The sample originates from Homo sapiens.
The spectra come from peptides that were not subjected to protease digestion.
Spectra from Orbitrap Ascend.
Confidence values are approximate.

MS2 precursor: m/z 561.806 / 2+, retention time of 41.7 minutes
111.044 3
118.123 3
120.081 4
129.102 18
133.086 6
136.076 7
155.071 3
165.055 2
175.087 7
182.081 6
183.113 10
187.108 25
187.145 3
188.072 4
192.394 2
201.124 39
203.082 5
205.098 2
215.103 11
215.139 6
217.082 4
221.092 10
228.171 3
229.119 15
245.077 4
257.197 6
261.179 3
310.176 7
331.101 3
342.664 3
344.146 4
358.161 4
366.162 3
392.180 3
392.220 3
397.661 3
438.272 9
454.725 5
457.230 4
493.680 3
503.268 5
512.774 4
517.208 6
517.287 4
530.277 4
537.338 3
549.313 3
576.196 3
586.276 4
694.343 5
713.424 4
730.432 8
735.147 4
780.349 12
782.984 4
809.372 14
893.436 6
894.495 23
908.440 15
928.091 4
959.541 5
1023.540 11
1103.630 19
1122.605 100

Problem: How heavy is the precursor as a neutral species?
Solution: Mass (neutral) 1121.597 Da, computed as (m/z − 1.00728) × 2.

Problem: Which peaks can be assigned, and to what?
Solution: y1 +Y 182.08, y2 +K 310.18, y3 +K 438.27, y4 +V 537.34, y7 +DEL 894.50, y8 +E 1023.54, b2 +VE 229.12, b3 +D 344.15, b5 +EL 586.28, y8-H2O++ 503.27, a2 201.12, parent 1122.61, internal DEL 358.16, internal DELV 457.23, imm. Y 136.08

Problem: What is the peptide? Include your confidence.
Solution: VEDELVKKY [0.99]

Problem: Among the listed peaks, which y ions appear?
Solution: y1, y2, y3, y4, y7 and y8.

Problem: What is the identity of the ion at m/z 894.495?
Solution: Identity of m/z 894.495: y7 - the last 7 residues (DELVKKY), charge 1+.

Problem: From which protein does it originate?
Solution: Tyrosine-protein kinase BAZ1B (BAZ1B, Q9UIG0), residues 274 to 282.